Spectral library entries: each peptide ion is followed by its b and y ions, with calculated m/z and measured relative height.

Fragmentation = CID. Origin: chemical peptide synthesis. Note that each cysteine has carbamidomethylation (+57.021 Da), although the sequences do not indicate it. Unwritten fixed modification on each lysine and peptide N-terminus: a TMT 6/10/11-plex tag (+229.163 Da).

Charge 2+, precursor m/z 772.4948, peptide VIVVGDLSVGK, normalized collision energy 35
329.239 : 53% = b1
376.276 : 15% = y1
433.297 : 47% = y2
442.323 : 60% = b2
532.366 : 25% = y3
541.391 : 83% = b3
608.379 : 2% = y10^2
619.398 : 40% = y4
640.460 : 71% = b4
697.481 : 20% = b5
732.482 : 97% = y5
812.508 : 77% = b6
847.509 : 20% = y6
904.530 : 100% = y7
925.592 : 30% = b7
1003.599 : 74% = y8
1012.624 : 24% = b8
1102.667 : 66% = y9
1111.692 : 3% = b9
1168.714 : 11% = b10
1215.751 : 63% = y10

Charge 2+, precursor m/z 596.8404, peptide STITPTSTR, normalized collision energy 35
175.119 : 12% = y1
276.167 : 5% = y2
317.202 : 23% = b1
363.199 : 5% = y3
418.250 : 23% = b2
531.334 : 44% = b3
561.299 : 40% = y5
632.382 : 100% = b4
662.347 : 28% = y6
775.431 : 26% = y7
830.482 : 35% = b6
876.479 : 35% = y8
917.514 : 19% = b7
1018.562 : 23% = b8

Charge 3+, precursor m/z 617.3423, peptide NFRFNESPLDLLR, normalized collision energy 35
175.119 : 1% = y1
324.195 : 2% = b3^2
344.213 : 2% = b1
363.729 : 1% = y6^2
401.287 : 24% = y3
454.751 : 3% = b5^2
471.766 : 2% = y8^2
491.282 : 2% = b2
516.314 : 3% = y4
519.272 : 8% = b6^2
562.788 : 8% = b7^2
602.322 : 5% = y10^2
611.314 : 3% = b8^2
629.398 : 2% = y5
667.856 : 5% = b9^2
725.370 : 100% = b10^2
726.451 : 38% = y6
753.907 : 3% = y12^2
781.912 : 22% = b11^2
813.483 : 9% = y7
838.454 : 11% = b12^2
942.525 : 2% = y8

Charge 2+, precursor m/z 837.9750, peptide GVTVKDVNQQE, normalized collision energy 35
287.192 : 5% = b1
386.260 : 12% = b2
404.178 : 1% = y3
472.321 : 7% = b5^2
487.308 : 9% = b3
518.221 : 2% = y4
529.834 : 80% = b6^2
579.368 : 16% = b7^2
586.376 : 7% = b4
617.289 : 2% = y5
636.390 : 36% = b8^2
700.419 : 58% = b9^2
764.448 : 100% = b10^2
943.634 : 12% = b5
1058.661 : 25% = b6
1089.574 : 17% = y7
1157.729 : 11% = b7
1188.642 : 8% = y8
1271.772 : 9% = b8
1289.690 : 14% = y9
1388.758 : 2% = y10
1399.831 : 4% = b9

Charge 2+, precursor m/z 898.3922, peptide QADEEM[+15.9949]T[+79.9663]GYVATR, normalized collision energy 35
276.167 : 1% = y2
347.204 : 9% = y3
358.229 : 9% = b1
429.266 : 7% = b2
446.272 : 18% = y4
544.293 : 67% = b3
562.228 : 1% = y9^2
609.336 : 6% = y5
626.749 : 1% = y10^2
666.357 : 100% = y6
673.335 : 14% = b4
719.781 : 1% = y12^2
802.378 : 21% = b5
847.371 : 2% = y7
949.413 : 5% = b6
994.406 : 5% = y8
1123.449 : 1% = y9
1187.449 : 1% = b8
1252.492 : 17% = y10
1350.512 : 12% = b9
1367.518 : 2% = y11
1438.556 : 4% = y12
1449.581 : 10% = b10
1520.618 : 4% = b11
1621.665 : 2% = b12

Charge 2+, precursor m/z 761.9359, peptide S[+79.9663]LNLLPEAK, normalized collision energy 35
376.276 : 9% = y1
397.169 : 5% = b1
447.313 : 15% = y2
576.355 : 2% = y3
624.296 : 8% = b3
673.408 : 100% = y4
737.380 : 17% = b4
786.492 : 22% = y5
850.464 : 55% = b5
899.576 : 8% = y6
1013.619 : 10% = y7
1076.559 : 6% = b7
1126.703 : 12% = y8
1147.596 : 4% = b8

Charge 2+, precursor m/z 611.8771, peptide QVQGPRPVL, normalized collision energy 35
231.170 : 1% = y2
328.223 : 6% = y3
358.229 : 32% = b1
448.269 : 100% = b6^2
457.297 : 22% = b2
496.796 : 3% = b7^2
546.330 : 57% = b8^2
581.377 : 13% = y5
585.356 : 35% = b3
638.398 : 19% = y6
642.377 : 17% = b4
739.430 : 3% = b5
766.457 : 17% = y7
865.525 : 35% = y8
895.531 : 6% = b6